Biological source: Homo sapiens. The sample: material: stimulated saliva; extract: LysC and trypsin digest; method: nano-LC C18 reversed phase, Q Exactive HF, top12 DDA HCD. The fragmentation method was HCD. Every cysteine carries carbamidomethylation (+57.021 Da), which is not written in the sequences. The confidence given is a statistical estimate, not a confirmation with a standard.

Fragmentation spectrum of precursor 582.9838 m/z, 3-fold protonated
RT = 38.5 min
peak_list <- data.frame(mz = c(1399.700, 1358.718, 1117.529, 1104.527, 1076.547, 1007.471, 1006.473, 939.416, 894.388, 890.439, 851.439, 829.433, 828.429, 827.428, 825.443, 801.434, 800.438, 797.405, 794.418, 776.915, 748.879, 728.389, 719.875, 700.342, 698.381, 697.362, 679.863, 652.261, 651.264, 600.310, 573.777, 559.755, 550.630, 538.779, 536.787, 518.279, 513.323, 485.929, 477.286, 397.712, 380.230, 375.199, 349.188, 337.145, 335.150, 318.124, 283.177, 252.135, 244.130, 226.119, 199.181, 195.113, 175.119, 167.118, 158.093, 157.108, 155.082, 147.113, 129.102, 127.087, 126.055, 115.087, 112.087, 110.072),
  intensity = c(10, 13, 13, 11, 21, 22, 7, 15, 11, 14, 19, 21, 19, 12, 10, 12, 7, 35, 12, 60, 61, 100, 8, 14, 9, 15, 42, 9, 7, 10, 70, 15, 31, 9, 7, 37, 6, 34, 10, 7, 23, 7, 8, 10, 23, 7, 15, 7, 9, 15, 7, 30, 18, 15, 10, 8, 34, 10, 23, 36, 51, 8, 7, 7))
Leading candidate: PPPPPGKPQGPPPQGGNK
ID confidence: 99%
Elemental formula: C79H123N23O22
Error: +4.7 ppm
Cleavages seen: 12 of 17
Precursor neutral mass: 1745.930 Da
Residues the ladder does not order: P5-K7, P8-Q9, G15-N17
Explained peaks: y1-H2O = 129.102, y1 = 147.113, a2 = 167.118, b2 = 195.113, y2-NH3 = 244.130, y5++ = 252.135, internal PGK = 283.177, y7++ = 349.188, y4 = 375.199, internal PPGK = 380.230, y8++ = 397.712, internal PPPGK = 477.286, y15+++ = 485.929, y16+++ = 518.279, y11++ = 538.779, y17+++ = 550.630, y6 = 600.310, y14++ = 679.863, y7 = 697.362, y15-NH3++ = 719.875, y15++ = 728.389, y16++ = 776.915, y8 = 794.418, y17++ = 825.443, y9 = 851.439, y11 = 1076.547, y14 = 1358.718